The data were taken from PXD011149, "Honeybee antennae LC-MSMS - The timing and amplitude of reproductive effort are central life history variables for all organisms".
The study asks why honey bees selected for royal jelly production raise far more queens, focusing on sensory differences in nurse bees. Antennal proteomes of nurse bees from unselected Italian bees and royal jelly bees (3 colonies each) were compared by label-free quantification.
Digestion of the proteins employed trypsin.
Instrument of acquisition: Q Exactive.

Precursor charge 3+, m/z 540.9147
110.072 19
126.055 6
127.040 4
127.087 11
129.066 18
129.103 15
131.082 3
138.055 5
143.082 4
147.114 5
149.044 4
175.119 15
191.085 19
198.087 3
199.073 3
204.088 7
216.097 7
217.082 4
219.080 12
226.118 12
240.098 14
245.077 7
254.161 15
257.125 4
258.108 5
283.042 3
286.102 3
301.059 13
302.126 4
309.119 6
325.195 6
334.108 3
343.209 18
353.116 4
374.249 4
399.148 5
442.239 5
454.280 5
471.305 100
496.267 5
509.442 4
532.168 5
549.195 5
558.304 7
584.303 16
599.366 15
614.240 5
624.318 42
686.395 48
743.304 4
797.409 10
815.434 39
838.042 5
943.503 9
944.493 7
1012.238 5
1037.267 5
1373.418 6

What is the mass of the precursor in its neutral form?
1619.722 Da = 3 × (m/z − 1.00728).

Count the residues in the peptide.
Length: 14 residues.

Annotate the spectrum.
147.11 -> y1 | 374.25 -> y3 | 471.31 -> y4 | 599.37 -> y5 | 686.40 -> y6 | 815.43 -> y7 | 943.50 -> y8 | 219.08 -> b2 | 334.11 -> b3 | 129.10 -> y1-H2O | 454.28 -> y4-NH3 | 532.17 -> b5-H2O | 614.24 -> b6-CH4SO | 191.09 -> a2 | 198.09 -> int SQ-H2O | 199.07 -> int ES-H2O | 216.10 -> int SQ | 217.08 -> int ES | 226.12 -> int QP | 240.10 -> int QE-H2O | 245.08 -> int DE | 257.13 -> int QQ | 258.11 -> int QE

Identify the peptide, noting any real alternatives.
M[Oxidation]ADESQQESQPARK
Match probability: 99%

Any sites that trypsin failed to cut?
1 skipped, after R13.

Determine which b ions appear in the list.
b2 and b3.

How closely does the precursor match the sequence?
Compared with the calculated m/z (540.9143), the error amounts to +0.8 ppm.